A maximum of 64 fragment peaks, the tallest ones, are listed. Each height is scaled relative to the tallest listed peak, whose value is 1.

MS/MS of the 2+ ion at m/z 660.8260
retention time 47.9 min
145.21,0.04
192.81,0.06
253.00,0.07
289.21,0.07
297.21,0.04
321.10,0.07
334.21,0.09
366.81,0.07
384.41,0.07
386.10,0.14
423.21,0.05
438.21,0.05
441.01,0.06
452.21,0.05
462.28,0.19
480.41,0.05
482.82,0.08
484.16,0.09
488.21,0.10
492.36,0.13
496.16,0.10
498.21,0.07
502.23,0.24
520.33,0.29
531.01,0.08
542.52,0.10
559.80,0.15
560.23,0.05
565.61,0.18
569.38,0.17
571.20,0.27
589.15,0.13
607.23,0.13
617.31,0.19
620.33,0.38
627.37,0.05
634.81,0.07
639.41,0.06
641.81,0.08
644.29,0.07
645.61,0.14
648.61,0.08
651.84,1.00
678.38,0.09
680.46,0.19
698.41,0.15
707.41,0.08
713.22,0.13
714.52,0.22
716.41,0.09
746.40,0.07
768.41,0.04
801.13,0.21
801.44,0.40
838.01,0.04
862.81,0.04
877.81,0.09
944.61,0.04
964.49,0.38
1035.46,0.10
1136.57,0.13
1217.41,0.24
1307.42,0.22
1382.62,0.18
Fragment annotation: 289.21 (y2 +NR), 617.31 (y5 +NTL), 714.52 (y6 +P), 801.44 (y7 +S), 964.49 (y8 +Y), 482.82 (y8^2), 1035.46 (y9 +A), 1136.57 (y10 +T), 520.33 (b5), 607.23 (b6 +S), 559.80 (y10-18^2), 502.23 (b5-18), 651.84 (parent-18^2)
Candidates: {"SPTAYSPNTLNR": "99%"}
Modifications: none; Precursor error: -7.2 ppm; Share of listed intensity explained: 39%; Bonds covered: 7 of 11; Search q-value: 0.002; Protein: OmpA-like domain-containing protein (dnm_005380, A0A975BFM0); Species: Desulfonema magnum; Precursor neutral mass: 1319.637 Da; Stretches of unproven order: S1-P2, N8-L10, N11-R12

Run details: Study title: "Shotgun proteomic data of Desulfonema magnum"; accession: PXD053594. Sample: Desulfonema magnum str. Montpellier. Sample details: material: cells; medium: succinate; extract: whole-cell lysate, in-solution tryptic digest (shotgun). The protease used was trypsin. The mass spectrometer was Bruker Daltonics amaZon series. Fragments were measured at unit resolution, so match them within 0.5 m/z.